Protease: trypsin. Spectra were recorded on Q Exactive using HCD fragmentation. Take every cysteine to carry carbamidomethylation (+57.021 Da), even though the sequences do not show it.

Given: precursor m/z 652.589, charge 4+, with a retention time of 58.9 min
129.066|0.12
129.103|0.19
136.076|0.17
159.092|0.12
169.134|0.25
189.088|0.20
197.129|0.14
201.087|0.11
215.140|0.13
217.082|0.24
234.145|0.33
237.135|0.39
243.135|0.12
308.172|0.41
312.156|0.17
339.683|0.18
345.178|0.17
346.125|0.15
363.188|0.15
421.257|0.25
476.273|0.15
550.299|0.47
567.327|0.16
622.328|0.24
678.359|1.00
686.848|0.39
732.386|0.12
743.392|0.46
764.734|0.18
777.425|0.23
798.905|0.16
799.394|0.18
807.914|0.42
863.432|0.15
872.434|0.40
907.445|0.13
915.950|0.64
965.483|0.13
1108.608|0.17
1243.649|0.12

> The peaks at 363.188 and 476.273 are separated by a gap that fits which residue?
Difference 113.085, in line with leucine or isoleucine (L/I) (residue mass 113.084).

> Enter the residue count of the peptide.
22 residues long.

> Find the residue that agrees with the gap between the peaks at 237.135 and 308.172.
The peaks are 71.037 apart, matching alanine (A) with residue mass 71.037.

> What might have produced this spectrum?
VHALEQVSQ[Deamidated]ELETQ[Deamidated]LRMHLESK, very high

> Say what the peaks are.
129.103	y1-H2O
189.088	int. SQ[Deamidated]-CO
215.140	int. LE-CO
217.082	int. SQ[Deamidated]
234.145	y2
237.135	b2
243.135	int. LE
308.172	b3
339.683	b6++
345.178	y3-H2O
346.125	int. SQ[Deamidated]E
363.188	y3
421.257	b4
476.273	y4
550.299	b5
622.328	y10++
678.359	b6
686.848	y11++
743.392	y12++
777.425	b7
798.905	y13-H2O++
799.394	y13-NH3++
807.914	y13++
863.432	y14-H2O++
872.434	y14++
907.445	y15-NH3++
915.950	y15++
965.483	y16++
1243.649	y10